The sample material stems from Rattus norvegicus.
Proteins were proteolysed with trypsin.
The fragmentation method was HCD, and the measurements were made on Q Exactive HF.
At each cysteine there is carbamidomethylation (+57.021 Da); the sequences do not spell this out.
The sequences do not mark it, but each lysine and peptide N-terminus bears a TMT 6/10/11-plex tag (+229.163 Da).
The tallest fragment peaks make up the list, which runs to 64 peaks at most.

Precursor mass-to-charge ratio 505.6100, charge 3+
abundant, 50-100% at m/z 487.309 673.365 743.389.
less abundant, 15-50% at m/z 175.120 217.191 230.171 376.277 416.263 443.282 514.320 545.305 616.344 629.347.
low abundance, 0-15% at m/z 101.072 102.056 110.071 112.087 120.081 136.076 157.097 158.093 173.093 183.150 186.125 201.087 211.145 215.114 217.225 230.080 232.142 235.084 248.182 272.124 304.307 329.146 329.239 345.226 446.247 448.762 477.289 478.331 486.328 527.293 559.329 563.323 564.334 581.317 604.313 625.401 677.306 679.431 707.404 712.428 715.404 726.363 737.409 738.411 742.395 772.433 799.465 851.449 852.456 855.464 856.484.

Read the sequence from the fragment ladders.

Taking the precursor at m/z 505.6100 with its charge of 3+, we get a neutral mass of 1513.808 Da.

y series, C-terminal residue first, counted from water plus a proton (19.018):
y1 175.120: +156.102 = R
y2 232.142: +57.022 = G
y3 345.226: +113.084 = L/I
y4 416.263: +71.037 = A
y5 545.305: +129.042 = E
y6 616.344: +71.039 = A
y7 673.365: +57.021 = G
y8 772.433: +99.068 = V
Mass difference, last y ion to MH+: 742.38 = an unread stretch

b series, read from the N-terminus, beginning at a proton (1.007):
b1 329.239: +328.232 = V with the terminal +229.16
b2 443.282: +114.043 = N
b3 514.320: +71.038 = A
b4 629.347: +115.027 = D
b5 743.389: +114.042 = N

Peptide matched to the spectrum: VNADNVGAEALGR, computed mass 1513.805 Da. The ladders do not distinguish L from I.

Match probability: 99%
Identified fragments: y7 at 673.365, b5 at 743.389, b4 at 629.347, y4 at 416.263, whole tag at 230.171, y1 at 175.120, y5 at 545.305, b3 at 514.320, y6 at 616.344, b2 at 443.282, y2 at 232.142, y3 at 345.226, y1-NH3 at 158.093, E immonium at 102.056, b1 at 329.239, int DNV at 329.146, int AE at 201.087, int VG at 157.097, y8 at 772.433, a3 at 486.328, int AE-CO at 173.093, int AEA at 272.124, b5-NH3 at 726.363, y5-H2O at 527.293, R-NH3 immonium at 112.087, y2-NH3 at 215.114, int DN at 230.080